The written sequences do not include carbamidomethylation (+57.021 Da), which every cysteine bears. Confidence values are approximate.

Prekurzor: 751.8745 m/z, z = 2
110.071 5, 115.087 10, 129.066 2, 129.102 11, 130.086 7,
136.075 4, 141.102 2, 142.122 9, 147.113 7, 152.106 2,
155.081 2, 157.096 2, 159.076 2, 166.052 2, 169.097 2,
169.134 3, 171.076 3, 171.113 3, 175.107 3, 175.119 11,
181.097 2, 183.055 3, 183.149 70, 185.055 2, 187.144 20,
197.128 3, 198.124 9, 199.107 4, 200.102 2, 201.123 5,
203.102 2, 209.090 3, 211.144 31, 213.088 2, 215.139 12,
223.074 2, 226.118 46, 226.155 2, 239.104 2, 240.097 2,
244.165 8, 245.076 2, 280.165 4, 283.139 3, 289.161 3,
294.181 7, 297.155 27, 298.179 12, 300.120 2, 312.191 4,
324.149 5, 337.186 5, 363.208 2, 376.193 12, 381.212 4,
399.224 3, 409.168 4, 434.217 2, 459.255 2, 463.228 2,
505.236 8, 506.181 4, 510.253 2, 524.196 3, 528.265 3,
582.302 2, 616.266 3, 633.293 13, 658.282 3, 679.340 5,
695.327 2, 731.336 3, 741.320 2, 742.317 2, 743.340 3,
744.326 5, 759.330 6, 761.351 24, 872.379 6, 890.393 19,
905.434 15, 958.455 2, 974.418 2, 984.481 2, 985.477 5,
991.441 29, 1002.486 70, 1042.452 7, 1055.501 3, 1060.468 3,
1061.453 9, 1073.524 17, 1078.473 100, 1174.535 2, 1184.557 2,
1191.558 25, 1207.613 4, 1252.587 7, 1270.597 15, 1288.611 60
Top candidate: ITPLSTEQQESNR (confidence 99%)
Modifications: none
Chemical formula: C61H103N19O25
Theoretical neutral mass: 1501.7372 Da
Explained intensity: 56%
Source protein: Non-structural maintenance of chromosomes element 4 (LOC118278580, A0A2H1WAW9)
Position in protein: 237-249
Precursor neutral mass: 1501.734 Da
Termini: one end was not made by the enzyme
Residues whose order the peaks leave open: none
Explained peaks:
y9	1078.473
PL-CO internal	183.149
y11	1288.611
PL internal	211.144
y8	991.441
y10	1191.558
y6	761.351
a2	187.144
y7	890.393
y11-H2O	1270.597
y5	633.293
b2	215.139
y3	376.193
y1	175.119
y9-NH3	1061.453
y4	505.236
b3-H2O	294.181
y7-H2O	872.379
y6-NH3	744.326
LS internal	201.123
b3	312.191
TP internal	199.107
TP-CO internal	171.113
y9-H2O	1060.468
b2-H2O	197.128
y6-H2O	743.340
y5-NH3	616.266
y2	289.161
TPLS internal	399.224
PLSTE internal	528.265
y10-NH3	1174.535
TP-H2O internal	181.097
y8-NH3	974.418
y12^2+	695.327

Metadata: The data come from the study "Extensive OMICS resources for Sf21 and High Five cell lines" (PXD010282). The study covers Spodoptera frugiperda and Trichoplusia ni. Experimental condition: strain: Sf21; material: cells; extract: tryptic peptides, high pH reversed-phase prefractionated; method: MaxQuant Andromeda peak list, HCD FTMS. Protease used: trypsin. Multiply charged fragments may be listed at their singly charged m/z, since the data were charge-deconvoluted.